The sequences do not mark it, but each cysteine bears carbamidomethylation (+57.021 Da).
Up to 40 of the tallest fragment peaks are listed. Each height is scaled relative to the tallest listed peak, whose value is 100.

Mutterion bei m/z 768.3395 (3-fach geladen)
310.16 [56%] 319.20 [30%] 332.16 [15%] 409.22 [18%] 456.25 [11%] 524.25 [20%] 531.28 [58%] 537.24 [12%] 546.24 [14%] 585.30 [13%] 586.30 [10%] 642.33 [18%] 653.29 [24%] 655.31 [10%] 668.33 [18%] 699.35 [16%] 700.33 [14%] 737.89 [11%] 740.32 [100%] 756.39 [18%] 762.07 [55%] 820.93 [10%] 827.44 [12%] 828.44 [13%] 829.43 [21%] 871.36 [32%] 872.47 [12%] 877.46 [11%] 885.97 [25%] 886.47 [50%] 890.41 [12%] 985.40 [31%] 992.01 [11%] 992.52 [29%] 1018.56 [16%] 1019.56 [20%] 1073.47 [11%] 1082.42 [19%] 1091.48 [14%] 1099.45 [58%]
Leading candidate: VSYADK(bio)NSLNNMSEDYAR, 90%
PTMs: biotinylation on K6; Elemental formula: C96H147N27O35S2; Share of listed intensity explained: 40%; Bonds covered: 9 of 17; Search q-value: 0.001; From protein: ABC-three component systems C-terminal domain-containing protein (MXAN_1904, Q1DB24); Protein positions: 205-222; Species: Myxococcus xanthus; Measured neutral mass: 2301.997 Da
Fragment ions: 740.32 -> y_6, 1099.45 -> y_9, 871.36 -> y_7, 985.40 -> y_8, 653.29 -> y_5, 524.25 -> y_4, 1082.42 -> y_9-NH3, 409.22 -> y_3, 332.16 -> b_3-H2O, 1091.48 -> b_8, 546.24 -> b_8++, 890.41 -> b_6, 537.24 -> b_8-H2O++, 1073.47 -> b_8-H2O

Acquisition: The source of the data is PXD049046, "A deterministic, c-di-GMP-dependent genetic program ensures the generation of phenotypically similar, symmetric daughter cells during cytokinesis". Species: Myxococcus xanthus. enzyme=trypsin. MS instrument: Orbitrap Exploris 480 | fragmentation: HCD.